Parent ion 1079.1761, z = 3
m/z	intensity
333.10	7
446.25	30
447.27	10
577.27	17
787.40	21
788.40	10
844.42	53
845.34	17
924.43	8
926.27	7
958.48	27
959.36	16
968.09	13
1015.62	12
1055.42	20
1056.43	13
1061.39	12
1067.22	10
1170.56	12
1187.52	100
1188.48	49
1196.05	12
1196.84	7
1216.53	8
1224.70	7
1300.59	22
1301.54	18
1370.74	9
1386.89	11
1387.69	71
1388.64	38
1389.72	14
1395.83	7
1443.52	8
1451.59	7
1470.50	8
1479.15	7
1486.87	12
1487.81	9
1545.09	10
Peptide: MESQLSASKPTGGLPETAREQLDTHM[Oxidation]ELY
Confidence: very weak
Could also be: PPAPSSFVFQEETKEQSKMEDTLEHTDK, very weak; MESQLSASKPTGGLPETAREQLDTH[Oxidation]MELY, very weak
Precursor neutral mass: 3234.506 Da
Matched peaks under the best match: 924.43 (y7) | 1387.69 (b14) | 1388.64 (b14 isotope) | 1479.15 (y27-18^2)

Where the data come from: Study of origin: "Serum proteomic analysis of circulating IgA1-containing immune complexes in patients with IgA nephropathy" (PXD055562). Recorded for this sample: organism: Homo sapiens; material: blood serum; extract: monomeric IgA1 fraction. Protein cleavage by trypsin. Spectrometer: LTQ Orbitrap Velos. MS2 resolution: low (0.5 m/z tolerance).